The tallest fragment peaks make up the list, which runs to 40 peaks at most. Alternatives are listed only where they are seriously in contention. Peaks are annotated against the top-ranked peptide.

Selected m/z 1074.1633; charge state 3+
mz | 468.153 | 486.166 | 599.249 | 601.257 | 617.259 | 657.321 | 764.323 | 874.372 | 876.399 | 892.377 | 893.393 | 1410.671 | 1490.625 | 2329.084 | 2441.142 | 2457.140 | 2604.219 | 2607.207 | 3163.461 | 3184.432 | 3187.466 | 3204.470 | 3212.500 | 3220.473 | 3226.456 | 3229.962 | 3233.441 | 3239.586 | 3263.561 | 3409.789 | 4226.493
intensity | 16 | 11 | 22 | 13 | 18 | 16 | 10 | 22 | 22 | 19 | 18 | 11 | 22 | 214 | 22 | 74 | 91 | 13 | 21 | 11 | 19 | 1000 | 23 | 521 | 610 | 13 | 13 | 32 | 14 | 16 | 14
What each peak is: {"y21": 2329.084, "y22": 2457.140, "y23": 2604.219, "b5": 617.259, "b6": 764.323, "b7": 892.377, "b4-H2O": 486.166, "b5-H2O": 599.249, "b7-H2O": 874.372, "precursor": 3220.473}
Possible sequences:
- C(+57.02)P(+15.99)ETLFQPSFIGM(+15.99)ESAGIHETTYNSIMK: 15%
- C(+57.02)P(+15.99)ETLFQPSFIGMESAGIHETTYNSIM(+15.99)K: 15%
- C(+57.02)P(+15.99)ETLFQP(+15.99)SFIGMESAGIHETTYNSIMK: 10%
- something unlisted: 60%
Too few site-determining ions to place the modification firmly.
Observed mass: 3219.468 Da

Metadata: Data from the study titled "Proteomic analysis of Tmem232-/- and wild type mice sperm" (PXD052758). The sample is from Mus musculus. Conditions of this sample: material: sperm from caudal epididymis; time: 8 weeks old; multiplexed genotypes: Tmem232 knockout and wild type. enzyme=trypsin. Instrument used: timsTOF Pro. These are deconvoluted peaks, so an ion of higher charge, the precursor included, can appear at its 1+ m/z.